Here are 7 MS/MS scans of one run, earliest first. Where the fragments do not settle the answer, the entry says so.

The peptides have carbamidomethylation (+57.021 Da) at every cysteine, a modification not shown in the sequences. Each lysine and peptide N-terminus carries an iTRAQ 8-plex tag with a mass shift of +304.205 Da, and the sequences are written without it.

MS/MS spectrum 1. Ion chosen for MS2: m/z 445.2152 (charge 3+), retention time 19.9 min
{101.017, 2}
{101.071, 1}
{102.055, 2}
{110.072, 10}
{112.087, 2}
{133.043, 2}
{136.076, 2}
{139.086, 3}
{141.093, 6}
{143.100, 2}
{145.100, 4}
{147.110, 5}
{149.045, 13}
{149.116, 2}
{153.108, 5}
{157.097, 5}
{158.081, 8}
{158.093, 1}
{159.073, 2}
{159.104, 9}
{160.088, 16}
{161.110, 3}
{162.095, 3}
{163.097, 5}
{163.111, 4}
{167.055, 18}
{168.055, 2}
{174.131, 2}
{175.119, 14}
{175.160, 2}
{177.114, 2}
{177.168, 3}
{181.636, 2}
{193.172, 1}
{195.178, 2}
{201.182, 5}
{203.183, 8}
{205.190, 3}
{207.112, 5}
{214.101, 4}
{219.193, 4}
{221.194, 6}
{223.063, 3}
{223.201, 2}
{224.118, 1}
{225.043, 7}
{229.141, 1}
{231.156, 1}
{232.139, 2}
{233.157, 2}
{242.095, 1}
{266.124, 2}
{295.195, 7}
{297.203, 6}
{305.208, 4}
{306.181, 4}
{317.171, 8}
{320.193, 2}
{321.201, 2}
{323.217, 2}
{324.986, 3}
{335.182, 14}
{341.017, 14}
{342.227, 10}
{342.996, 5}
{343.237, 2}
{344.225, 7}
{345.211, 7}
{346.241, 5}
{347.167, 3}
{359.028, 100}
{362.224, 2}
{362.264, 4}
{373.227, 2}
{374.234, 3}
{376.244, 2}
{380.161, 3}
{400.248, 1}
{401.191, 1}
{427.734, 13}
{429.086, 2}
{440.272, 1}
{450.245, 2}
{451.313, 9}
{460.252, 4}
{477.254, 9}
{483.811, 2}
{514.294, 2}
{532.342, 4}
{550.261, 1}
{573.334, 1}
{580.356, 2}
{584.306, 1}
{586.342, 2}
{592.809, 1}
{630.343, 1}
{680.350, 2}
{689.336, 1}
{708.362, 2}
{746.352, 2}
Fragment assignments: no assignments
What it could be: unknown

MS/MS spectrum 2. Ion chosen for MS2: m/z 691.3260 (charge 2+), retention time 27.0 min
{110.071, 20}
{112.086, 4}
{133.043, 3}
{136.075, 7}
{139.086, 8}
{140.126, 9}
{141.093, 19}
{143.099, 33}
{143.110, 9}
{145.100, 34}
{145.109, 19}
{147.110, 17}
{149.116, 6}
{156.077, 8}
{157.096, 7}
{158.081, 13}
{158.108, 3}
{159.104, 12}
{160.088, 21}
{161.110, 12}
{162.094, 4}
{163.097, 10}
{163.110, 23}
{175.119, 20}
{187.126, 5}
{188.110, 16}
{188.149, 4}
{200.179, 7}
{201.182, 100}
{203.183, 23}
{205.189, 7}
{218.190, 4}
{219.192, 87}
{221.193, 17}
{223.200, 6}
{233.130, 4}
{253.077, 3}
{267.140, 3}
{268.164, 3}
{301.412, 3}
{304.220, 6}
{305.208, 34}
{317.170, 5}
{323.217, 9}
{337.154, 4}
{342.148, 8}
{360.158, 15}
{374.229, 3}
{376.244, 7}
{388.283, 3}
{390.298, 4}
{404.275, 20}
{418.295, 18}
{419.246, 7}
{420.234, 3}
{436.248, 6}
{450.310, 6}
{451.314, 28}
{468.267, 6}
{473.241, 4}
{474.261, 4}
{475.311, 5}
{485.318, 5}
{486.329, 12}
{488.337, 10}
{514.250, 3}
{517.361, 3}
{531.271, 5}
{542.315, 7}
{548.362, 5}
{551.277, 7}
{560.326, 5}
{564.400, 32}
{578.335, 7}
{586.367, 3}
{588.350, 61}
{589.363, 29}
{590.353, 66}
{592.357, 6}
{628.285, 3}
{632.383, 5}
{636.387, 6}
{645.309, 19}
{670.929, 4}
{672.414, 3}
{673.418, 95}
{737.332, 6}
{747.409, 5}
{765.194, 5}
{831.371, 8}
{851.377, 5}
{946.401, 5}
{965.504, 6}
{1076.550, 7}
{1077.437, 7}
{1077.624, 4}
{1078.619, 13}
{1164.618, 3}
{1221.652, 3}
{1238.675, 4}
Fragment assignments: 175.119 (y1 +R) | 531.271 (y4 +PMQ) | 645.309 (y5 +N) | 831.371 (y7 +AD) | 946.401 (y8 +D) | 436.248 (b1 +M) | 551.277 (b2 +D) | 737.332 (b4 +AD) | 851.377 (b5 +N) | 514.250 (y4-NH3) | 628.285 (y5-NH3) | 112.086 (R-NH3 immonium) | 305.208 (cleaved tag)
What it could be: {"MDADNPMQR": "65%"}

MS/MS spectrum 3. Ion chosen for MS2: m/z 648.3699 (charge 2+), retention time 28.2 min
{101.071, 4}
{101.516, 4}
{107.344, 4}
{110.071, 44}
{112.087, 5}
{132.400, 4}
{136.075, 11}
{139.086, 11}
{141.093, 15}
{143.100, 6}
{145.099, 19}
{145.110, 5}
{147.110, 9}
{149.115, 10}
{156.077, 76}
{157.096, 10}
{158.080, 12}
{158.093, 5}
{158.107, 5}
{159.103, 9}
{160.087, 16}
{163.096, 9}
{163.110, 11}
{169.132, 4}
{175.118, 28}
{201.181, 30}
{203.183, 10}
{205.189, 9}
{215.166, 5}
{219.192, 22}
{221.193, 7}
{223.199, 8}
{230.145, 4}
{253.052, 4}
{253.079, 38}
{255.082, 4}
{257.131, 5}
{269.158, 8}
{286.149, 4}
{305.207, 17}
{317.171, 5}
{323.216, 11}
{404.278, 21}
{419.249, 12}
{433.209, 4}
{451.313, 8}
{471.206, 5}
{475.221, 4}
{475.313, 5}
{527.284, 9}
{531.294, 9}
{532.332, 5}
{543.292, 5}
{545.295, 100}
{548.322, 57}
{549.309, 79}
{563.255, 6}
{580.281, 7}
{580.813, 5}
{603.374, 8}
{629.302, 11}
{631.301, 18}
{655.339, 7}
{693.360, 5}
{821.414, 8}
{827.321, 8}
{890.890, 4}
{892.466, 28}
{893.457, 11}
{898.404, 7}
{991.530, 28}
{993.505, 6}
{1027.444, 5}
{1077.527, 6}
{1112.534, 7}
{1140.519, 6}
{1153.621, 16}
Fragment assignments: 175.118 (y1 +R) | 580.281 (y4 +NYQ) | 693.360 (y5 +I) | 821.414 (y6 +Q) | 892.466 (y7 +A) | 404.278 (b1 +V) | 475.313 (b2 +A) | 603.374 (b3 +Q) | 158.093 (y1-NH3) | 286.149 (y2-NH3) | 563.255 (y4-NH3) | 101.071 (Q immonium) | 112.087 (R-NH3 immonium) | 136.075 (Y immonium)
What it could be: {"VAQINYQR": "75%"}

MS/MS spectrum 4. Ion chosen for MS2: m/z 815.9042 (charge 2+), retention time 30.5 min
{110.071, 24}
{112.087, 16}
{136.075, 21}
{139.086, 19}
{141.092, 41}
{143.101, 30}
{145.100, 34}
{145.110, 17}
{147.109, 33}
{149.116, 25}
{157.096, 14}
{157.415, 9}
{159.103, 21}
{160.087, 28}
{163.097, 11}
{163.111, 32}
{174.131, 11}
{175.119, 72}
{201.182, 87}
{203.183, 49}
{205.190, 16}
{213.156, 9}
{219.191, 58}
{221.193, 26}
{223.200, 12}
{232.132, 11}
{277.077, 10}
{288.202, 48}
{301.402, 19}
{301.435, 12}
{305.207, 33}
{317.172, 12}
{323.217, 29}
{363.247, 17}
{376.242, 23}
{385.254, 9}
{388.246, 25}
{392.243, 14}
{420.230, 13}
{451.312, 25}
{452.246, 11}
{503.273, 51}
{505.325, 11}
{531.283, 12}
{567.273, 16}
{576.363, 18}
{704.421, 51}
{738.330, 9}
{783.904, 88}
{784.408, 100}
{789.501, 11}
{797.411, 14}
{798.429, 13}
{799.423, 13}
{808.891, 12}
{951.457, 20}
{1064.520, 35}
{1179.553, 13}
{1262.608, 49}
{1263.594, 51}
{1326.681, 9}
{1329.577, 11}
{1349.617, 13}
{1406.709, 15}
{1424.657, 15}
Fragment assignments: 175.119 (y1 +R) | 288.202 (y2 +I) | 531.283 (y4 +NE) | 951.457 (y7 +YQE) | 1064.520 (y8 +I) | 1179.553 (y9 +D) | 452.246 (b1 +M[+15.9949]) | 567.273 (b2 +D) | 503.273 (b2-CH4SO) | 783.904 (prec-CH4SO++) | 112.087 (R-NH3 immonium) | 136.075 (Y immonium) | 784.408 (prec-CH4SO++ M+1)
What it could be: {"M[+15.9949]DIYQENEIR": "75%"}

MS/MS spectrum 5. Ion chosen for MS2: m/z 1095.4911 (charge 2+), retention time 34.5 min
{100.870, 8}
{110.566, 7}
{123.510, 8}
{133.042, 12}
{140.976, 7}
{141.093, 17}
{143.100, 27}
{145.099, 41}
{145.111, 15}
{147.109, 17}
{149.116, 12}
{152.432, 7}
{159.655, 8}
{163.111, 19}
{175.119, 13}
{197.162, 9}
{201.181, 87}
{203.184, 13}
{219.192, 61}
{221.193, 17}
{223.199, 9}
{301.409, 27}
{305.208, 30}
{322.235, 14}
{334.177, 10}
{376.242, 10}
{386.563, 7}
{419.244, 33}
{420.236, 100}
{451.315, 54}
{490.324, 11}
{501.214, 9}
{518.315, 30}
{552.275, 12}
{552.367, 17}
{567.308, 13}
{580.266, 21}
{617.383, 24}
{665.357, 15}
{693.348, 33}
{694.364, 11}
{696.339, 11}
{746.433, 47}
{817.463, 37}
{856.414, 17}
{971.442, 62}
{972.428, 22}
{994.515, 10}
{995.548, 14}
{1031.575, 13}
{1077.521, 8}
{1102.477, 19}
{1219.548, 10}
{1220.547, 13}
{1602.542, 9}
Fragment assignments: 451.315 (y1 +K) | 552.367 (y2 +T) | 1219.548 (y7) | 420.236 (b1 +D) | 580.266 (b2 +C) | 693.348 (b3 +L) | 856.414 (b4 +Y) | 971.442 (b5 +D) | 1102.477 (b6 +M) | 552.275 (a2) | 665.357 (a3) | 133.042 (C(cam) immonium) | 305.208 (cleaved tag) | 1220.547 (y7 M+1)
What it could be: {"DCLYDMCSCETK": "95%"}

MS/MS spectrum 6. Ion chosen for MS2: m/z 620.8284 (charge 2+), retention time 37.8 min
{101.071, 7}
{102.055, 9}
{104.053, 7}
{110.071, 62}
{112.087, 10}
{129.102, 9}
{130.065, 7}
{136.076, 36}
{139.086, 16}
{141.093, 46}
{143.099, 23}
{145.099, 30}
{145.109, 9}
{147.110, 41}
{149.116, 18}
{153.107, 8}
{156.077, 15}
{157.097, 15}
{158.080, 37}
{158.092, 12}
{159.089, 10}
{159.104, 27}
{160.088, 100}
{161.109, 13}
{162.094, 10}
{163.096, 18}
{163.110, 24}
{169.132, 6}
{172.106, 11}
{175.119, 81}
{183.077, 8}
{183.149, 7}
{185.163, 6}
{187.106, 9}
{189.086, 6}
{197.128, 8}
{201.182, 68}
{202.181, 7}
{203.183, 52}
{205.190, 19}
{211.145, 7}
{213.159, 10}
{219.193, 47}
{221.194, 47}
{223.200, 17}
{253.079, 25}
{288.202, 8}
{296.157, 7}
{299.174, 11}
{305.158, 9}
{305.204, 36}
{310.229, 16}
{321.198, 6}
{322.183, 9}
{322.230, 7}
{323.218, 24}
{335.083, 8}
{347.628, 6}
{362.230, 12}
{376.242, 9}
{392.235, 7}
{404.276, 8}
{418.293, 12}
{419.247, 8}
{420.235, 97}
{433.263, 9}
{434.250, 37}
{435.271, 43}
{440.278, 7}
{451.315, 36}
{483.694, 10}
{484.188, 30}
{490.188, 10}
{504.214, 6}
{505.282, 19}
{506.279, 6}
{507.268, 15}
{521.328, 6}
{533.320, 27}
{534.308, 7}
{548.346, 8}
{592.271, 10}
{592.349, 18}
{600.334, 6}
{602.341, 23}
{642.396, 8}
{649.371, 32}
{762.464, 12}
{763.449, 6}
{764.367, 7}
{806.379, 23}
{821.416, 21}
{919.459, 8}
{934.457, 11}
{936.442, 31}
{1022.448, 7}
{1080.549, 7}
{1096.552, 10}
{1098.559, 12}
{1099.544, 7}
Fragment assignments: 175.119 (y1 +R) | 322.183 (y2 +F) | 435.271 (y3 +L) | 649.371 (y5 +VD) | 821.416 (y7 +GD) | 420.235 (b1 +D) | 806.379 (b5) | 919.459 (b6 +L) | 158.092 (y1-NH3) | 305.158 (y2-NH3) | 112.087 (R-NH3 immonium)
What it could be: {"DGDVDLFR": "60%"}

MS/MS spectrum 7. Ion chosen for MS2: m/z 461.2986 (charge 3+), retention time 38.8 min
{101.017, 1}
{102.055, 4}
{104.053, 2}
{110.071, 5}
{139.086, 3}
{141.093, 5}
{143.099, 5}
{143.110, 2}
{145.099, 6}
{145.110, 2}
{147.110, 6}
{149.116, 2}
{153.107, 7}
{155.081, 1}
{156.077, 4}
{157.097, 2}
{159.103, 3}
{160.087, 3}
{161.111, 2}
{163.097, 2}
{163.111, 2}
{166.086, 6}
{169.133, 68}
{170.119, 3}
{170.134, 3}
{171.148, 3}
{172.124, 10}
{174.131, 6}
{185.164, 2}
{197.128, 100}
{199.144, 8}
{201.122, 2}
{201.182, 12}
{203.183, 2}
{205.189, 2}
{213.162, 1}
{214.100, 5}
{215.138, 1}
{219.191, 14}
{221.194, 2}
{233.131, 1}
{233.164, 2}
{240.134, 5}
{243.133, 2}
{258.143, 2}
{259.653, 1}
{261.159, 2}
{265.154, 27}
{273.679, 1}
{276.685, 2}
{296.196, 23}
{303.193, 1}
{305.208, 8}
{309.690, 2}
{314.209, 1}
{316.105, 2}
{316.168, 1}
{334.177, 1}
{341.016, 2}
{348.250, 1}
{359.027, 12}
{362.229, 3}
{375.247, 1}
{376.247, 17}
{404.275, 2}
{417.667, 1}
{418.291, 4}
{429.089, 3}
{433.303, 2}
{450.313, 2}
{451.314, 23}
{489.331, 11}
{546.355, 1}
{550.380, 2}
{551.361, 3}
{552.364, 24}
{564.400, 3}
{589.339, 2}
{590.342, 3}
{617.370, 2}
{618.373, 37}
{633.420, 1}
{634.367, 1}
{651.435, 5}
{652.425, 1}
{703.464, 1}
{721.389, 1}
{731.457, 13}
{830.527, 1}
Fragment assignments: 451.314 (y1 +K) | 552.364 (y2 +T) | 276.685 (y2++) | 651.435 (y3 +V) | 376.247 (b1 +A) | 489.331 (b2 +I) | 618.373 (b3 +E) | 731.457 (b4 +L) | 830.527 (b5 +V) | 433.303 (y1-H2O) | 633.420 (y3-H2O) | 348.250 (a1) | 703.464 (a4) | 102.055 (E immonium) | 305.208 (cleaved tag)
What it could be: {"AIELVTK": "90%"}

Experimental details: The sample is from Penaeus vannamei. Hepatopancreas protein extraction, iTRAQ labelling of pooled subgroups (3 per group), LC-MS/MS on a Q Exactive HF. Sample conditions: material: hepatopancreas; treatment: white spot syndrome virus infection; time: 12 h post infection. enzyme=trypsin. Spectrometer: Q Exactive HF.